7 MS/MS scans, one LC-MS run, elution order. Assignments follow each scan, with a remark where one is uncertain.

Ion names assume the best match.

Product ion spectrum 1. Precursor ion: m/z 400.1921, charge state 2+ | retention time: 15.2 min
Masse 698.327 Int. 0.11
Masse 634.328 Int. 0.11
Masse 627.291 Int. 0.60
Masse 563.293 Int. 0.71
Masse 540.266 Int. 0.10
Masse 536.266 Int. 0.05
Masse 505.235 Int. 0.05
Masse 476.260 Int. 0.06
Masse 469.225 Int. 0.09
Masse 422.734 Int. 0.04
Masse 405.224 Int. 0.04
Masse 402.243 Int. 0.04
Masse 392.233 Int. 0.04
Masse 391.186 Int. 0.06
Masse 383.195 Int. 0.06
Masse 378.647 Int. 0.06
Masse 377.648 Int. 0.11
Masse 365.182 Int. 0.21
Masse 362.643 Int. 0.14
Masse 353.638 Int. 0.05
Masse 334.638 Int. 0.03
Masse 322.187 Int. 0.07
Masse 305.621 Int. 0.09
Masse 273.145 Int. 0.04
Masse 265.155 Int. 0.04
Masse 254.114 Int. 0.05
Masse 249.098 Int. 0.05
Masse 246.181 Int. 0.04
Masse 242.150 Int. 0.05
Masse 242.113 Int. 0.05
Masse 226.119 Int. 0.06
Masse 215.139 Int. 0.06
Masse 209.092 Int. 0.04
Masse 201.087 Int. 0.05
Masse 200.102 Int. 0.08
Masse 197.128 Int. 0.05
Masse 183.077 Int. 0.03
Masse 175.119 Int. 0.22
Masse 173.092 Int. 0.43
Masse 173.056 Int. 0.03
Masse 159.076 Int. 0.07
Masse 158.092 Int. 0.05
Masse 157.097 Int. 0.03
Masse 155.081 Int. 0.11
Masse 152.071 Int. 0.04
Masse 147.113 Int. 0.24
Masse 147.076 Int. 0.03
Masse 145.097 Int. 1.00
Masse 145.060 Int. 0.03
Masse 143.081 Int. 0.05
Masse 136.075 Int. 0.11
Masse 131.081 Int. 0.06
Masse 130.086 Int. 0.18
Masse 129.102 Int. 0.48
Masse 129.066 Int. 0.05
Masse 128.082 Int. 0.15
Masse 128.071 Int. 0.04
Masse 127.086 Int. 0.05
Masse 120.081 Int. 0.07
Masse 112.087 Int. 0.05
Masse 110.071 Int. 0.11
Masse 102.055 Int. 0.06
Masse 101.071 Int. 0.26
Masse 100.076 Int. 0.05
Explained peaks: none made
Rank 1: unknown

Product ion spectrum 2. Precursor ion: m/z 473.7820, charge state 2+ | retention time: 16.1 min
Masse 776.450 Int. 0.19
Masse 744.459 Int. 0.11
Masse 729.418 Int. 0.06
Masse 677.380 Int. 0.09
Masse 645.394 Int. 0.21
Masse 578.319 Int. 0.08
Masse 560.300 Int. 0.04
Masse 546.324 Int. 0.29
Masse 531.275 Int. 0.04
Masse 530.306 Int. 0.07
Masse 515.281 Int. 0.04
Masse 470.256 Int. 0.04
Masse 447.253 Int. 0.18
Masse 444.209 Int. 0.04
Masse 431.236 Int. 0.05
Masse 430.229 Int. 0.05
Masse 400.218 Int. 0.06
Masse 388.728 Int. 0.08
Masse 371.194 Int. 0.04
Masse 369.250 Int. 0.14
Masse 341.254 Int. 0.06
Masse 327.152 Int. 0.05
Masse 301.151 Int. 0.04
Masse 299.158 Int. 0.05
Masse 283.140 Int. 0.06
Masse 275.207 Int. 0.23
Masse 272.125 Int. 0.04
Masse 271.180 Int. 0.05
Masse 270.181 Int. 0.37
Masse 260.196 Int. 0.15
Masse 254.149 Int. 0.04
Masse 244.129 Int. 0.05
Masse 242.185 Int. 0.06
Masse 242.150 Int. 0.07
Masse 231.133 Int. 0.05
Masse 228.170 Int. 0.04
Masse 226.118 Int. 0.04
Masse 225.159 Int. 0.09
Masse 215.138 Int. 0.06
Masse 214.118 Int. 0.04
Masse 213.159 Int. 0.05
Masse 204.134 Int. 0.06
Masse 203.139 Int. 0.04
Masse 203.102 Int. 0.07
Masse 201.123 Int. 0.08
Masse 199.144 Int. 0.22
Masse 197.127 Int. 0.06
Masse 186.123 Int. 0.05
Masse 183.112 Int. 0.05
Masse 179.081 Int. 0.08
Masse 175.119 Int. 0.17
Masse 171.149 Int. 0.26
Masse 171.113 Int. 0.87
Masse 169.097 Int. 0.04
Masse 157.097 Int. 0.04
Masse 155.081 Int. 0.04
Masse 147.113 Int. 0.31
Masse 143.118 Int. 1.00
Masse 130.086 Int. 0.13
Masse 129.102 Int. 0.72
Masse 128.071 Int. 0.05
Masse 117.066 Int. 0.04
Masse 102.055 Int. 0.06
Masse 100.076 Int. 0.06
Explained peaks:
ion	m/z
y1	147.113
y2	260.196
y6	677.380
y7	776.450
y7^2+	388.728
b2	171.113
b3	270.181
y1-H2O	129.102
y1-NH3	130.086
a2	143.118
a3	242.185
int GV	157.097
int TL-H2O	197.127
int TT	203.102
int TL	215.138
int GVS-H2O	226.118
int GVS	244.129
Rank 1: LGVSQTTLK, probability 0.25

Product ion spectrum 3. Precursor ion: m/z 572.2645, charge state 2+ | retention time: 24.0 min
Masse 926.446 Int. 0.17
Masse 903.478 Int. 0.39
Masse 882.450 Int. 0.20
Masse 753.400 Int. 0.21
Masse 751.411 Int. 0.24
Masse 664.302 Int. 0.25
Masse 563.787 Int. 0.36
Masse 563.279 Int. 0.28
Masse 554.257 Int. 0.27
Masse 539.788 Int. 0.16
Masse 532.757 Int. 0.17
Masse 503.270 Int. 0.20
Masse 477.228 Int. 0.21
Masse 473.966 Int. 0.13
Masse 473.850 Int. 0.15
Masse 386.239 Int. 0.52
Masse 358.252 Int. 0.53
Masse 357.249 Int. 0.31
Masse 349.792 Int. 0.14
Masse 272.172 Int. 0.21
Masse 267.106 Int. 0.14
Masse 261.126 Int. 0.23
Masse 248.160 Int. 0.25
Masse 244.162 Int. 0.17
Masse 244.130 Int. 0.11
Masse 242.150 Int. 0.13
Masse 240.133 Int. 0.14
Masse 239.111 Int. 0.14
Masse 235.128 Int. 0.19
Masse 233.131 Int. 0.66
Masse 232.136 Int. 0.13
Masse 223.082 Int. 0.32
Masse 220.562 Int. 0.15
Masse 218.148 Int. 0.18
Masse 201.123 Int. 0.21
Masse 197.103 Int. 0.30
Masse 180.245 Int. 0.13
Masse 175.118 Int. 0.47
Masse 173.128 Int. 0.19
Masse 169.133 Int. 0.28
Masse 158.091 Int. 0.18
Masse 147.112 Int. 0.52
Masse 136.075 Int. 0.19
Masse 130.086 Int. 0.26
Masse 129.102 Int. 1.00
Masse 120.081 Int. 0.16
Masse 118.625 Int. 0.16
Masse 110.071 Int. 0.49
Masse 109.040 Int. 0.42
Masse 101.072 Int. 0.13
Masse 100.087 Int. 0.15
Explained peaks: none made
Rank 1: none found

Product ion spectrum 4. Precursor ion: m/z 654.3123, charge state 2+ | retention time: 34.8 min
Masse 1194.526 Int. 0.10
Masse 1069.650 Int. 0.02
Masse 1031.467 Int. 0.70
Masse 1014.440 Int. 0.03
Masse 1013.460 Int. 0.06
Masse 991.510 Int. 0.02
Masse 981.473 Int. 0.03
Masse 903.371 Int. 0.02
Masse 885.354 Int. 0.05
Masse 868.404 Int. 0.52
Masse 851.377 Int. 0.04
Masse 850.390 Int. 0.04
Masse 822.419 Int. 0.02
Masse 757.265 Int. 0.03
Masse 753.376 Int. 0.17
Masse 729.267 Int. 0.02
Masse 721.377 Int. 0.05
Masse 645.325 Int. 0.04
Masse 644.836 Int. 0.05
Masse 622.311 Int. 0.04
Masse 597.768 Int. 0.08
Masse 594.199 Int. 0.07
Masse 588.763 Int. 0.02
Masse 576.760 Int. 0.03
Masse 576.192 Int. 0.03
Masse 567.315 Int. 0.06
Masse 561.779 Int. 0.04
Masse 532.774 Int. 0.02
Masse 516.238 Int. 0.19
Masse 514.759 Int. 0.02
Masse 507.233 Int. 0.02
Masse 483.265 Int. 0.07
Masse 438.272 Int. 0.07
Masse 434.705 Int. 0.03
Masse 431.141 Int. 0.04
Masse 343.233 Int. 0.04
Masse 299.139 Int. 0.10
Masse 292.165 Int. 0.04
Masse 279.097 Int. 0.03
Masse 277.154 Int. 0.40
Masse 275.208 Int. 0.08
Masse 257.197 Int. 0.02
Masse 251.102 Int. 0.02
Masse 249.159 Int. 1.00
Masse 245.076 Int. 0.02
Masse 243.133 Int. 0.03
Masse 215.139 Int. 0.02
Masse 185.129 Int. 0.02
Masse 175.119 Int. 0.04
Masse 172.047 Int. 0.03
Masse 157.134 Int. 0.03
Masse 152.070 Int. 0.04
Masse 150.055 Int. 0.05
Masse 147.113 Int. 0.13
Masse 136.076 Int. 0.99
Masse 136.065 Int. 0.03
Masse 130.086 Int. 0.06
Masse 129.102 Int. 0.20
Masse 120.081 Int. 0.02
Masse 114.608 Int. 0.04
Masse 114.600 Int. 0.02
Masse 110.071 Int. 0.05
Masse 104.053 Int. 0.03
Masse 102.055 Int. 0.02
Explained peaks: none made
Rank 1: no reliable match

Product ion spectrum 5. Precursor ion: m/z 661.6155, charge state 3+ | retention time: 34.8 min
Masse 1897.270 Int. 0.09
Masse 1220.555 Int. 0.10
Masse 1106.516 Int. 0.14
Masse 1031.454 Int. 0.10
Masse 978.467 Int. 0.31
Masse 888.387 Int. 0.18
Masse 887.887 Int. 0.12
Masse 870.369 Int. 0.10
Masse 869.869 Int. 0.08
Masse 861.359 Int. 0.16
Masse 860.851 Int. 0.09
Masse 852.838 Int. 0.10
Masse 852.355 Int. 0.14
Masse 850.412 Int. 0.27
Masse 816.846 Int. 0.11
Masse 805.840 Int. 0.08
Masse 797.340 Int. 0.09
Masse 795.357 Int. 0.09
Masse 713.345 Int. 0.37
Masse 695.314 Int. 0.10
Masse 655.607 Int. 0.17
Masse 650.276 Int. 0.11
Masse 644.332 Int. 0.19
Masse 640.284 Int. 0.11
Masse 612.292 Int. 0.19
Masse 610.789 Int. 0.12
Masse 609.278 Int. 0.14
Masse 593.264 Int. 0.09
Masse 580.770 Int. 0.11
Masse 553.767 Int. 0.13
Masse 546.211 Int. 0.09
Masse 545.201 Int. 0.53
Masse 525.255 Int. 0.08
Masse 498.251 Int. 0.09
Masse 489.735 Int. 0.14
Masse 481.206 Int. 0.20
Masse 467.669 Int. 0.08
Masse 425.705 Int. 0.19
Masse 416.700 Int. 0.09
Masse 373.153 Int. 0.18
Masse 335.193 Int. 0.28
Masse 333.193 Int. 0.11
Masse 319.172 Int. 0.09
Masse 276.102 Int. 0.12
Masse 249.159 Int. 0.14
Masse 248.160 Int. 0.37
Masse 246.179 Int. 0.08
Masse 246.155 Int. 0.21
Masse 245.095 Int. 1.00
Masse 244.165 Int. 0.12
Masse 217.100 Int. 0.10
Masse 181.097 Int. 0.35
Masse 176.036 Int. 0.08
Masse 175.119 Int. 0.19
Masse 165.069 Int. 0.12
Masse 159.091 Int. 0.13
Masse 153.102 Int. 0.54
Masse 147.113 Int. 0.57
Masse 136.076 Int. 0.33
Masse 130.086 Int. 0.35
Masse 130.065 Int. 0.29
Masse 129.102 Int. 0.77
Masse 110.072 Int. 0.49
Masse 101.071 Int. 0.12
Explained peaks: none made
Rank 1: not identified

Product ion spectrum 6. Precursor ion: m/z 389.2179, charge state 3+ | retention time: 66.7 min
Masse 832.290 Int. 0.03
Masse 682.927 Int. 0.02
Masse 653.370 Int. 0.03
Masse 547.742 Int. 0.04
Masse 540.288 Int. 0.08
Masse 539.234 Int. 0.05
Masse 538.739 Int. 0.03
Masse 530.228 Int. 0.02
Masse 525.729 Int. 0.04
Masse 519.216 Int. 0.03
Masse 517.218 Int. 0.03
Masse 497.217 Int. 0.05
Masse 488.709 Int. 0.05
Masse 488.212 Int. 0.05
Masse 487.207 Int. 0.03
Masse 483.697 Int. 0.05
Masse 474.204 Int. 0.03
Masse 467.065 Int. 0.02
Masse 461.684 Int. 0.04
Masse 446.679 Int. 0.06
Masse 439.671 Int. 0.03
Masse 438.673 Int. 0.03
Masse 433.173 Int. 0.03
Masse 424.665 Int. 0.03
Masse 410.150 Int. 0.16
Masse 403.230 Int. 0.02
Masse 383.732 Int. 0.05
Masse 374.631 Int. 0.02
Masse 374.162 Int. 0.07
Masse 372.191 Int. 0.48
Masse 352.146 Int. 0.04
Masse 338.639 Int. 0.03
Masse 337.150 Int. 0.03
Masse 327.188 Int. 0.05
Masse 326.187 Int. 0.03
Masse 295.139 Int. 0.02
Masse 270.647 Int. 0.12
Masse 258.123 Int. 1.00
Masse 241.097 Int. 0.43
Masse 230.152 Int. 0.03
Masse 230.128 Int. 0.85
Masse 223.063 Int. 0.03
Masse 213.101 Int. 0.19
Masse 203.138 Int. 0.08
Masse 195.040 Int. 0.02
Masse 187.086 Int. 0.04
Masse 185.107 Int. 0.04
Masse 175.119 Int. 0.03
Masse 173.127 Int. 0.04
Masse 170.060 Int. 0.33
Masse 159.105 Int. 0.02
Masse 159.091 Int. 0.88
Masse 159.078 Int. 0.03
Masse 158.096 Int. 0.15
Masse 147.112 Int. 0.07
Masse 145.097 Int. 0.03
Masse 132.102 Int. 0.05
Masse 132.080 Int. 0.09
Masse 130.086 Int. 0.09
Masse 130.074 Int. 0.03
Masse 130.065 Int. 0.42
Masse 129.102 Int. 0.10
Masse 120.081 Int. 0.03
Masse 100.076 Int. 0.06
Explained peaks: none made
Rank 1: unidentified

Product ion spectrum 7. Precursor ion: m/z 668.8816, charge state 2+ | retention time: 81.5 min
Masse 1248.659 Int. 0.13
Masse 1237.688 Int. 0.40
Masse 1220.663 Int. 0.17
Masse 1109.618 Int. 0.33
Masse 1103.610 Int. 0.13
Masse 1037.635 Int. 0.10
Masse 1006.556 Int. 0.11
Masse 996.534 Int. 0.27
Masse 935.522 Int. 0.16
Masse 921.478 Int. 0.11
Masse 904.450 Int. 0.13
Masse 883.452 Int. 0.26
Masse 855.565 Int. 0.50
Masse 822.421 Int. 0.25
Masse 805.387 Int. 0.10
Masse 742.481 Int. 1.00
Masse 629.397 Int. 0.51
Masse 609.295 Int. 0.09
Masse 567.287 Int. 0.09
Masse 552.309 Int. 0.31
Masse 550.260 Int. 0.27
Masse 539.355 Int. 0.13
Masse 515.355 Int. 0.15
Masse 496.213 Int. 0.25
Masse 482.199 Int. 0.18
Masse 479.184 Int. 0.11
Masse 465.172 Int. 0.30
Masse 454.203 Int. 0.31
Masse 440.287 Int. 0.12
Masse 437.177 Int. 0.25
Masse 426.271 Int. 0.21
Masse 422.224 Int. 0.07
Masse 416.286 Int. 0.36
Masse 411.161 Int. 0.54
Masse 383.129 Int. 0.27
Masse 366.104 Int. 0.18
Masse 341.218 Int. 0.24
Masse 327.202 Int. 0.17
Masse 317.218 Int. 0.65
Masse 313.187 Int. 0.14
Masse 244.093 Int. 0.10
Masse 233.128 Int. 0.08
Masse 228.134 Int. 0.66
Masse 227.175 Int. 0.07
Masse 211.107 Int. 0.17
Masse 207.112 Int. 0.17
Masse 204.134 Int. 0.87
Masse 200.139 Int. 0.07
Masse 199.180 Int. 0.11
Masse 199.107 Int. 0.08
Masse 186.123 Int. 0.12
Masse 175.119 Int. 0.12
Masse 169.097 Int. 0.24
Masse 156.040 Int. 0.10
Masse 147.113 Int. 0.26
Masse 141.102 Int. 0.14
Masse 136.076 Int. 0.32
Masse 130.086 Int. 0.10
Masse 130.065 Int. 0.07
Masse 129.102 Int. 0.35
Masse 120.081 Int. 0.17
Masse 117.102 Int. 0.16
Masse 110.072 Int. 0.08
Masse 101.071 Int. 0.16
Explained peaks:
ion	m/z
y1	147.113
y4	422.224
y8	883.452
y9	996.534
y10	1109.618
y11	1237.688
b2	228.134
b3	341.218
y1-H2O	129.102
y1-NH3	130.086
b2-NH3	211.107
a2	200.139
Imm-Q	101.071
Imm-F	120.081
Rank 1: VQIISNFLSSTK, probability 0.80

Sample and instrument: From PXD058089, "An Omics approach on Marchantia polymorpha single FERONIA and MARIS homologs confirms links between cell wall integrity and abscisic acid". The biological source of the sample is Marchantia polymorpha. Experimental condition: run type: fraction series; material: thallus with rhizoids; pooled conditions: Tak-1, Tak-2, Mpfer-1, Mpmri-1; extract: strong cation exchange fractionation; fraction: SCX fraction 7. For digestion, trypsin was used. Fragment spectra were generated by HCD and measured on Q Exactive Plus.